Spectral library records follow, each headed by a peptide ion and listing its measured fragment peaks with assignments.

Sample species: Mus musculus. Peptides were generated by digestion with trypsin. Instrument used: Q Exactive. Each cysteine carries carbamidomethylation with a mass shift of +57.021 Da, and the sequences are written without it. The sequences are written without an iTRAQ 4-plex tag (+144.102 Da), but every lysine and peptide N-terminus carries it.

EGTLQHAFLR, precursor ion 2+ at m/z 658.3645
110.071 29 immonium H
136.076 13
145.108 39 tag ion
175.119 54 y1
209.103 12 int(HA)
246.157 27 a1
258.193 15
271.176 8 y2-NH3
274.151 22 b1
288.203 10 y2
291.215 26
348.236 15
371.278 13
388.195 10
404.228 9 a3
405.715 34 b6++
414.210 28 b3-H2O
432.221 18 b3
435.270 14 y3
441.233 23 b7++
454.315 19
472.325 11
506.308 23 y4
517.310 10 a4
527.295 10 b4-H2O
545.305 21 b4
626.341 11 y5-NH3
643.367 37 y5
649.361 9 p-H2O++
673.364 48 b5
737.359 11
771.426 26 y6
773.466 14
810.423 12 b6
884.511 21 y7
985.558 11 y8
1042.579 69 y9
1153.613 14
1154.602 12
1171.622 100
Match confidence: confident, 99%